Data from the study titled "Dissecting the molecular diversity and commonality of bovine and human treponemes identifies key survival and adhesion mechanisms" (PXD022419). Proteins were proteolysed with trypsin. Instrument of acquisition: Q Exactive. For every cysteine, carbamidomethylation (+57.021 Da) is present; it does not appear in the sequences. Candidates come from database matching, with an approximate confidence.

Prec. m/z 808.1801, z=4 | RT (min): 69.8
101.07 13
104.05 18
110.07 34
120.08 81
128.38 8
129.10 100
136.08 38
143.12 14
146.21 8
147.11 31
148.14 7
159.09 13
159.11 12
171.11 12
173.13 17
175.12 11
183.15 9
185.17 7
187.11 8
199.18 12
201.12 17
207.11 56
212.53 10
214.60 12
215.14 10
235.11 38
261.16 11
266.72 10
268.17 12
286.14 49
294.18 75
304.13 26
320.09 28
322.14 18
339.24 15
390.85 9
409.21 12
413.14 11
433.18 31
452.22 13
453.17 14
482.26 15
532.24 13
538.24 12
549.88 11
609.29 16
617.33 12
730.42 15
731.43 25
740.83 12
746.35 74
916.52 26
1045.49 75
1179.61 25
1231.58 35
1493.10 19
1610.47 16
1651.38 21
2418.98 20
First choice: IGDM[+15.9949]LVLTKPLGVGLLSSGMSVGEIHAEDFK
Estimated confidence: 0.80
Other candidates: IGDMLVLTKPLGVGLLSSGM[+15.9949]SVGEIHAEDFK (prob. 0.05)
Observed mass: 3228.691 Da
Ion assignments (first sequence):
147.11	y1
294.18	y2
409.21	y3
538.24	y4
609.29	y5
746.35	y6
1045.49	y9
1231.58	y11
171.11	b2
286.14	b3
433.18	b4
129.10	y1-H2O
482.26	b5-CH4SO
143.12	a2
159.11	int(SV-CO)
173.13	int(LS-CO)
187.11	int(SV)
201.12	int(LS)
215.14	int(LT)
268.17	int(PLG)
320.09	int(GDM[+15.9949])
339.24	int(KPL)
453.17	int(HAED)
104.05	imm(M)
110.07	imm(H)
120.08	imm(F)